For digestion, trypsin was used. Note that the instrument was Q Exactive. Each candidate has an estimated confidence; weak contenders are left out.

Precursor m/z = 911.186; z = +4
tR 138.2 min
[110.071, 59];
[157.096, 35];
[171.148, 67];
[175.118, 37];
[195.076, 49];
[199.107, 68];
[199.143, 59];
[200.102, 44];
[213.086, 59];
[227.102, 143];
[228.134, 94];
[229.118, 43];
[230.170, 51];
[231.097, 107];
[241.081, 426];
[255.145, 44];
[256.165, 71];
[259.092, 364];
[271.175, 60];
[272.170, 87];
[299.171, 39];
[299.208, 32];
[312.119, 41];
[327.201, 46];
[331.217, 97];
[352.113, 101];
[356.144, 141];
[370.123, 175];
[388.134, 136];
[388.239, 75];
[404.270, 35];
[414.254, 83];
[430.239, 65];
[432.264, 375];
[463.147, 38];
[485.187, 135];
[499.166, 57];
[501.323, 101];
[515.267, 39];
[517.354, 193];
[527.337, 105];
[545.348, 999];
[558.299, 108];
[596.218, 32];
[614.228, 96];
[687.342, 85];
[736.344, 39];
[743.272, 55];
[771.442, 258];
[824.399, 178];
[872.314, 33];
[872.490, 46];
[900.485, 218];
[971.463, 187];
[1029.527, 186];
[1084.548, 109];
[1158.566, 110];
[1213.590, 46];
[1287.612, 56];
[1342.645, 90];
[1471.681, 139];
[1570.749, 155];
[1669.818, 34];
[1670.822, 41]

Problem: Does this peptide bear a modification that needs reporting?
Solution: Yes. Reportable: a TMT 6/10/11-plex tag on the N-terminus and deamidation on Q25.

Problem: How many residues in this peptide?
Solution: Peptide length = 30 residues.

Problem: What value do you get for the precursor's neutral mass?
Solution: Result 3640.715 Da; calc: (m/z − 1.00728) × 4.

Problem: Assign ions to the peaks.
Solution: 110.071 [imm H] | 157.096 [int GV] | 171.148 [int VV-CO] | 175.118 [y1] | 199.107 [int TP] | 199.143 [int VV] | 200.102 [int AAG] | 227.102 [int PE] | 228.134 [int AGV] | 229.118 [int VE] | 230.170 [whole tag] | 231.097 [int EE-CO] | 241.081 [int EE-H2O] | 255.145 [y2-NH3] | 256.165 [int GVV] | 259.092 [int EE] | 272.170 [y2] | 299.171 [int AAGV] | 327.201 [int AGVV] | 331.217 [b1] | 356.144 [int PEE] | 370.123 [int EEE-H2O] | 388.134 [int EEE] | 404.270 [a2] | 414.254 [b2-H2O] | 430.239 [y4] | 432.264 [b2] | 485.187 [int PEEE] | 517.354 [a3] | 527.337 [b3-H2O] | 545.348 [b3] | 558.299 [y5] | 614.228 [int PEEEE] | 687.342 [y6] | 736.344 [y12(2+)] | 743.272 [int PEEEEE] | 771.442 [b5] | 824.399 [y7] | 872.490 [a6] | 900.485 [b6] | 971.463 [y8] | 1029.527 [b7] | 1084.548 [y9] | 1158.566 [b8] | 1213.590 [y10] | 1287.612 [b9] | 1342.645 [y11] | 1471.681 [y12] | 1570.749 [y13] | 1669.818 [y14] | 1670.822 [y14+i]

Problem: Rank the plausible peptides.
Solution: [TMT6plex]-TTIPEEEEEEEEAAGVVVEEELFHQ[Deamidated]QGTPR [95%]

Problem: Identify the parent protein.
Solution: Lamin-B1 (LMNB1, P20700), residues 548 to 577.

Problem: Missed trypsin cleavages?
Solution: None were missed.

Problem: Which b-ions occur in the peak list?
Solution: b1, b2, b3, b5, b6, b7, b8 and b9.

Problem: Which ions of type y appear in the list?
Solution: y1, y2, y4, y5, y6, y7, y8, y9, y10, y11, y12, y13 and y14.